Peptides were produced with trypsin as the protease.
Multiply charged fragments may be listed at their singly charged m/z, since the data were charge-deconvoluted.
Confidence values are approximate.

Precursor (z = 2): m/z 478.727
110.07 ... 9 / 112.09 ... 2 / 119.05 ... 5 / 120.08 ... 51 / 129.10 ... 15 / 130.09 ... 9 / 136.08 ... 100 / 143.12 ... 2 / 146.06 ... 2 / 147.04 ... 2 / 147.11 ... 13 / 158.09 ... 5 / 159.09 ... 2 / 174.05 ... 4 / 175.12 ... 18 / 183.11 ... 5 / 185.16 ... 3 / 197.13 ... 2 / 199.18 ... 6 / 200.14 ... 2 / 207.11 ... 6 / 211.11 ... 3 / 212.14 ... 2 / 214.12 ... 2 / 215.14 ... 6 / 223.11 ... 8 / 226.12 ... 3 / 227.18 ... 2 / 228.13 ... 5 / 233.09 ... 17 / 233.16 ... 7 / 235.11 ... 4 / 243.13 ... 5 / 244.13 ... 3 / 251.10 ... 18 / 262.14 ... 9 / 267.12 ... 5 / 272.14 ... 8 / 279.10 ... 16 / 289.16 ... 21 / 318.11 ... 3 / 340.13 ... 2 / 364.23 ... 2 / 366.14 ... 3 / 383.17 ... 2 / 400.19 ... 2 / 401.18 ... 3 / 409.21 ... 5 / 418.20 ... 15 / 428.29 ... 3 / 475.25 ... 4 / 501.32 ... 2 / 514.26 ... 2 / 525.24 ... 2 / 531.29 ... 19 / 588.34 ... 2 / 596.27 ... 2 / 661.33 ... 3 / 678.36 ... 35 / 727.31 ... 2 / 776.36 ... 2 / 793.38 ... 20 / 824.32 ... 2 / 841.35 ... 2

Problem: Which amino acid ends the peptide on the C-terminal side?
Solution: R = arginine.

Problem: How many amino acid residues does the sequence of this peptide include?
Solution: A total of 7 residues.

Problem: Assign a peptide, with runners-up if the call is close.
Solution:
* YDFLENR, 99%

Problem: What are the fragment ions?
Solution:
175.12,y1 +R
289.16,y2 +N
418.20,y3 +E
531.29,y4 +L
678.36,y5 +F
793.38,y6 +D
279.10,b2 +YD
158.09,y1-NH3
272.14,y2-NH3
400.19,y3-H2O
401.18,y3-NH3
514.26,y4-NH3
661.33,y5-NH3
776.36,y6-NH3
251.10,a2
215.14,int LE-CO
243.13,int LE
112.09,immonium R-NH3
120.08,immonium F
136.08,immonium Y

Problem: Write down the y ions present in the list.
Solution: y1, y2, y3, y4, y5 and y6.

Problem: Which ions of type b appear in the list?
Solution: b2.